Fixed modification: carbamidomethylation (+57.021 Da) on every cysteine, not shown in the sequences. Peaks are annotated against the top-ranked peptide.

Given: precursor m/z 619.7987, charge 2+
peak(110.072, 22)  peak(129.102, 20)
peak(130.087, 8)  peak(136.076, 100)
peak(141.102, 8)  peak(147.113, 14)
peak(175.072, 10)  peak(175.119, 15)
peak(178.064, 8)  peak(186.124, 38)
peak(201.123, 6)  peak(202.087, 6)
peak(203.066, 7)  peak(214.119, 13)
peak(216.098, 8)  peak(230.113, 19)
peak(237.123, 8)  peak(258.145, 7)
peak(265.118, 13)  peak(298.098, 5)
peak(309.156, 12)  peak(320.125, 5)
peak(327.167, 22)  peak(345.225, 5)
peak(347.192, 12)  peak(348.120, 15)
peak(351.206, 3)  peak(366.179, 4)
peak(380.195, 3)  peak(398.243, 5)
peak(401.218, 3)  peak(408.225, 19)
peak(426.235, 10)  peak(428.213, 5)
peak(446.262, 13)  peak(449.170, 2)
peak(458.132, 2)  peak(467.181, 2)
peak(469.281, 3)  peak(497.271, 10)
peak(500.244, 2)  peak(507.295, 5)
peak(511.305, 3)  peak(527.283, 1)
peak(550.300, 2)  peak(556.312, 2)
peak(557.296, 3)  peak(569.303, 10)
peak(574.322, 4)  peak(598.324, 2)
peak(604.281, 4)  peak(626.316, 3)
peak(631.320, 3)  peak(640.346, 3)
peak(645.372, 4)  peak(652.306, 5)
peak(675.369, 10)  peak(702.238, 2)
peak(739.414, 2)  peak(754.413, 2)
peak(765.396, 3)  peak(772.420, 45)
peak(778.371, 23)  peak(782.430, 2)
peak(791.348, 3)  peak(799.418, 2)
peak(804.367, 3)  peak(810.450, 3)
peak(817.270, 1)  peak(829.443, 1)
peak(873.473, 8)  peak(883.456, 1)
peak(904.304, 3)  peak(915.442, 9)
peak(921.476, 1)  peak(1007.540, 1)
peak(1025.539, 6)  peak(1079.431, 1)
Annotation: {"147.113": "y1 +K", "347.192": "y3 +AE", "446.262": "y4 +V", "574.322": "y5 +Q", "675.369": "y6 +T", "772.420": "y7 +P", "873.473": "y8 +T", "203.066": "b2 +DS", "467.181": "b4 +YT", "129.102": "y1-H2O", "130.087": "y1-NH3", "258.145": "y2-H2O", "556.312": "y5-H2O", "557.296": "y5-NH3", "754.413": "y7-H2O", "348.120": "b3-H2O", "449.170": "b4-H2O", "175.072": "a2", "309.156": "PTQ-H2O internal", "327.167": "PTQ internal", "426.235": "PTQV internal", "428.213": "TPTQ internal", "497.271": "PTQVA internal", "626.316": "PTQVAE internal", "136.076": "imm(Y)"}
ID: DSYTPTQVAEK (confidence 99%)
Chemical formula: C53H83N13O21
Monoisotopic mass: 1237.5826 Da
Error: +0.2 ppm
Intensity explained: 51%
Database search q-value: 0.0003
Protein: Glutamine-dependent NAD(+) synthetase (Nadsyn1, Q711T7)
Position in protein: 625-635
Protein's organism: Mus musculus
Measured neutral mass: 1237.583 Da
Residues the ladder does not order: D1-S2, A9-E10

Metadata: Organism: Mus musculus. Small intestine cultured overnight in EV-depleted RPMI; EVs isolated from the conditioned medium by differential ultracentrifugation and sucrose cushion; FASP trypsin digestion; nano-LC C18 Orbitrap positive-mode data-dependent top-15 HCD MS/MS. Sample details: material: small intestine-derived extracellular vesicles; treatment: high-fat diet; extract: ultracentrifugation and sucrose cushion EV pellet. Proteins were cut into peptides with trypsin. Instrument = Q Exactive HF.